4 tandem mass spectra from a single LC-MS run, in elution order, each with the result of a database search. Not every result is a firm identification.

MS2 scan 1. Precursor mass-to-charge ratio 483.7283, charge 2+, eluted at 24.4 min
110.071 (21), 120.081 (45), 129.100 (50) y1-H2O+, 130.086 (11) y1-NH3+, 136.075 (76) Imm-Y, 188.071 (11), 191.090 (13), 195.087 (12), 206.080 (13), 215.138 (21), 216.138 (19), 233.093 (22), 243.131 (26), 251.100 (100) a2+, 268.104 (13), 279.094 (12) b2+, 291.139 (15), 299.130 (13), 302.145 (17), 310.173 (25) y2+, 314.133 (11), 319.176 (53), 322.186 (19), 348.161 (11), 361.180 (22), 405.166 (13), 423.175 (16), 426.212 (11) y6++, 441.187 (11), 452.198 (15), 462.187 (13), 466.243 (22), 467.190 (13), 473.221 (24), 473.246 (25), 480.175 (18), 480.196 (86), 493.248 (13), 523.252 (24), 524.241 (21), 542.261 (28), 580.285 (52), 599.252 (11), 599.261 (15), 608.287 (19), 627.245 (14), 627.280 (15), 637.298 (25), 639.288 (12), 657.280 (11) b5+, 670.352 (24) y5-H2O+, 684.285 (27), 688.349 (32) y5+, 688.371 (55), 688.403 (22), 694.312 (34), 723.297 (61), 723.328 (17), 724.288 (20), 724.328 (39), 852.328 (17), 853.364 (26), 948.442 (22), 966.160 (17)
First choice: DYSKYYK
Match confidence: medium, 65%

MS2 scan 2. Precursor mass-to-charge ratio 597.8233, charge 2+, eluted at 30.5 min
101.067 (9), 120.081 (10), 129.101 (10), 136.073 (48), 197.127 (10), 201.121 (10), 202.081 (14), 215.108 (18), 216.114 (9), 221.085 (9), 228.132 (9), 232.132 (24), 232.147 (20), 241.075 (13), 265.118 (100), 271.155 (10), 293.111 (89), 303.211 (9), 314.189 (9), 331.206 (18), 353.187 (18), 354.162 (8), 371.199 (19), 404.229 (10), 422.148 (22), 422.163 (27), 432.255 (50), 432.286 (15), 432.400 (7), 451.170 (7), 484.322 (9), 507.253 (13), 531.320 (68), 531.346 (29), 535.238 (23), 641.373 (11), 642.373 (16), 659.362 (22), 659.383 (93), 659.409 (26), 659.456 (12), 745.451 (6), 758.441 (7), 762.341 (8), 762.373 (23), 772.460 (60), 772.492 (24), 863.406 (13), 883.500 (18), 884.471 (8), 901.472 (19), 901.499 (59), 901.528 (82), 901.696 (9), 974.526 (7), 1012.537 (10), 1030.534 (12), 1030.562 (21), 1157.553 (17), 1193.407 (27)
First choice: unidentified

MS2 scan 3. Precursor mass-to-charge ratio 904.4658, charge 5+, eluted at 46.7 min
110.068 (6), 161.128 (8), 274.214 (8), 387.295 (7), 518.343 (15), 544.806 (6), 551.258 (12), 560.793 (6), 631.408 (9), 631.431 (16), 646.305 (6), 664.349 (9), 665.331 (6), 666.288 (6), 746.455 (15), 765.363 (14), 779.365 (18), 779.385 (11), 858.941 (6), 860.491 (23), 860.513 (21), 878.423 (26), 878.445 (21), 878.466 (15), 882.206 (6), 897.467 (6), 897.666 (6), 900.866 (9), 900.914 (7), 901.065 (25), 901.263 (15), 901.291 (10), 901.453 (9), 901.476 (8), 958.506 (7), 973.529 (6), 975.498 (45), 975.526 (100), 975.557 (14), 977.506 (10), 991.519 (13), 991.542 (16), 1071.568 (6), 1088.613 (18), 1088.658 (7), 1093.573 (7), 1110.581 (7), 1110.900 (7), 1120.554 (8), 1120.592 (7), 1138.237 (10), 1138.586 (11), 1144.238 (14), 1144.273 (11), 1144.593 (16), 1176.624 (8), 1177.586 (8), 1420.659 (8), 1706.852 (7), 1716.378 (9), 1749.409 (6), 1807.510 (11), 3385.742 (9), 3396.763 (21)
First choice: not identified

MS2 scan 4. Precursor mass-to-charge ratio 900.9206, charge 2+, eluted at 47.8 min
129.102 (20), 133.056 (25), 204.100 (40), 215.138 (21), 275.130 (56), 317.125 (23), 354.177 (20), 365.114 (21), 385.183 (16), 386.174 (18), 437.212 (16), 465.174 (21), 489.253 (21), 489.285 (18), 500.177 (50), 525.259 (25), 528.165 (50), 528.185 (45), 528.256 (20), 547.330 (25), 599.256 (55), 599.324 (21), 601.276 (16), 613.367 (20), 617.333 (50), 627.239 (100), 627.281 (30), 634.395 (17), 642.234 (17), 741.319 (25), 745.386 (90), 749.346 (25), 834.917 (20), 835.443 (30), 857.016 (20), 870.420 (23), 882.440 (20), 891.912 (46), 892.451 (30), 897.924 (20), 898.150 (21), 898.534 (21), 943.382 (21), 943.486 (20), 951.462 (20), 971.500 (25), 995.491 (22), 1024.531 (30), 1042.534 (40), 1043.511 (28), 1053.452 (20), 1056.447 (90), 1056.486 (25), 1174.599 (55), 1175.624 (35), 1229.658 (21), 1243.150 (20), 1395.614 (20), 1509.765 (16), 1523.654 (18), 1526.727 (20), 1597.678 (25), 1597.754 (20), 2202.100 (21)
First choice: unassigned

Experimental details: The analysed material came from Mus musculus. Mouse urinary proteins analysed by semiquantitative LC-MS/MS on a TripleTOF 5600. Peptides were generated by digestion with trypsin. Data were collected on TripleTOF 5600.